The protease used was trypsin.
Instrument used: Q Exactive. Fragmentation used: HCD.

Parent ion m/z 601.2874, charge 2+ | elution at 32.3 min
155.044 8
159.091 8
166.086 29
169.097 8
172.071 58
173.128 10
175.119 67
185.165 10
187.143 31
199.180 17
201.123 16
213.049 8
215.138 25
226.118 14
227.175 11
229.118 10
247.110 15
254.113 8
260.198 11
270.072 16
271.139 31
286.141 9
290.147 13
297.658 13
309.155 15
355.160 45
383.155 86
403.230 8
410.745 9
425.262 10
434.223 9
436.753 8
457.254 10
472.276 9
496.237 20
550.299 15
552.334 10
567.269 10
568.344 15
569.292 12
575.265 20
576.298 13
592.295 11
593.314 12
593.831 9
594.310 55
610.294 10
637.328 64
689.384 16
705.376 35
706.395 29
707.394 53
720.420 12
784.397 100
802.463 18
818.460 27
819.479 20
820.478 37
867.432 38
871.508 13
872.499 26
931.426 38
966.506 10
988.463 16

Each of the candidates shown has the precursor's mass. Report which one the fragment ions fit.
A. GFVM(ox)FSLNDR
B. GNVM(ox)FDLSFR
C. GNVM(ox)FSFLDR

(C)

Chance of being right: 0.99
Peak identities: 175.119 (y1) | 290.147 (y2) | 403.230 (y3) | 550.299 (y4) | 637.328 (y5) | 784.397 (y6) | 931.426 (y7) | 172.071 (b2) | 271.139 (b3) | 867.432 (y7-CH4SO) | 966.506 (y8-CH4SO) | 155.044 (b2-NH3) | 254.113 (b3-NH3)